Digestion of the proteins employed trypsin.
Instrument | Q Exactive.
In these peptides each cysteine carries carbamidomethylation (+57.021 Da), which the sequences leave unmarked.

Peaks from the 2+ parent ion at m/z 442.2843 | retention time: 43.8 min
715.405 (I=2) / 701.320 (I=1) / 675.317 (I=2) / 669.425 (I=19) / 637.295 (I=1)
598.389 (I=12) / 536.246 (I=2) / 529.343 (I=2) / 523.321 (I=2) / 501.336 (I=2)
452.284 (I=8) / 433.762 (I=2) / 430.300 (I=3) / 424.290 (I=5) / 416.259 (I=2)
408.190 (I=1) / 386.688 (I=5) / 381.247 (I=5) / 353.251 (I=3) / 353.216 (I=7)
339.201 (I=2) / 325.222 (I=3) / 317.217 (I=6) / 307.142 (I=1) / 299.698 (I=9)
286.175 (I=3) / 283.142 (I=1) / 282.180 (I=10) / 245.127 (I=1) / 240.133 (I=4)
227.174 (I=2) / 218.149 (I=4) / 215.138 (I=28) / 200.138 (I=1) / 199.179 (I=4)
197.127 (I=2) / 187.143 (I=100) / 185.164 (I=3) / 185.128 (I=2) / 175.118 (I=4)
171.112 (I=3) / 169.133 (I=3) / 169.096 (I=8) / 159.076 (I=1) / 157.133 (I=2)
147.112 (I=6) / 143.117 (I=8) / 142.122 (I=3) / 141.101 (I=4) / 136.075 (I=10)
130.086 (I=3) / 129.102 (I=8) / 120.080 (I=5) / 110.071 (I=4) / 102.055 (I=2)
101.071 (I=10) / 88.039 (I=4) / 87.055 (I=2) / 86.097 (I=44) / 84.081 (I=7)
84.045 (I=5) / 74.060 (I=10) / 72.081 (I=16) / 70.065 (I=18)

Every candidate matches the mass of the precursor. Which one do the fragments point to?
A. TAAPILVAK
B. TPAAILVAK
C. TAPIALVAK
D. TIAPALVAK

D; TIAPALVAK.

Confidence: 99%
Peak identities:
ion	m/z
a2+	187.14
L/I immonium	86.10
b2+	215.14
y7+	669.43
P immonium	70.07
V immonium	72.08
y6+	598.39
a1+	74.06
int IAP	282.18
y6++	299.70
y1-H2O+	129.10
int AP	169.10
int VA-CO	143.12
int PALVA	452.28
int IAPA	353.22
K-NH3 immonium	84.08
y1+	147.11
y3+	317.22
int PALV	381.25
int AP-CO	141.10
int APA	240.13
y2+	218.15
y1-NH3+	130.09
y4+	430.30
b3+	286.18
int VA	171.11
int IA-CO	157.13
int IA	185.13
b2-H2O+	197.13
y5+	501.34
y2-H2O+	200.14